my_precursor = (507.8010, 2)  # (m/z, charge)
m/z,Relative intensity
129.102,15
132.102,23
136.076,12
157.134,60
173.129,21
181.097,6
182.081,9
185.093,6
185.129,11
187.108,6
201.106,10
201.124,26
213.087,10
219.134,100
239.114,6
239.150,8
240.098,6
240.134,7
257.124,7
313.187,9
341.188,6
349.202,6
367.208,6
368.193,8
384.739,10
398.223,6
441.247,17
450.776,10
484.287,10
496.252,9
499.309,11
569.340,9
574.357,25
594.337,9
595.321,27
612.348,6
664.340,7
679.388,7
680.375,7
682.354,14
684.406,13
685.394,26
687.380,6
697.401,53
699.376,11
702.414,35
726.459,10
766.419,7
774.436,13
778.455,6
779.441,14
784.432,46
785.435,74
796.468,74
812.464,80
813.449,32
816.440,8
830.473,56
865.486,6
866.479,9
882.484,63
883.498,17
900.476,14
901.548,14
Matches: {"ALQQKQVSL": "99%"}
Modifications: none
Molecular formula: C44H79N13O14
Error: +0.5 ppm
Matched intensity: 59%
Precursor neutral mass: 1013.587 Da
Peak labels:
| m/z | ion |
|---|---|
| 132.102 | y1 |
| 157.134 | a2 |
| 185.129 | b2 |
| 187.108 | int. VS |
| 201.124 | y2-18 |
| 219.134 | y2 |
| 257.124 | int. QQ |
| 313.187 | b3 |
| 349.202 | b6(2+) |
| 441.247 | b4 |
| 484.287 | int. QKQV |
| 569.340 | b5 |
| 574.357 | y5 |
| 679.388 | b6-18 |
| 680.375 | b6-17 |
| 684.406 | y6-18 |
| 685.394 | y6-17 |
| 697.401 | b6 |
| 702.414 | y6 |
| 778.455 | b7-18 |
| 779.441 | b7-17 |
| 796.468 | b7 |
| 812.464 | y7-18 |
| 813.449 | y7-17 |
| 830.473 | y7 |
| 865.486 | b8-18 |
| 866.479 | b8-17 |
| 883.498 | b8 |

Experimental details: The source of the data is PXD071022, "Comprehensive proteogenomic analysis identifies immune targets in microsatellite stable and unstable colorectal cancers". The origin of the sample is Homo sapiens. Sample conditions: material: primary tumor tissue (colon); clinical group: colorectal adenocarcinoma; extract: HLA class I peptides (W6/32 immunoprecipitation). Protease treatment was omitted before the peptides were measured. Spectra were acquired on Orbitrap Ascend.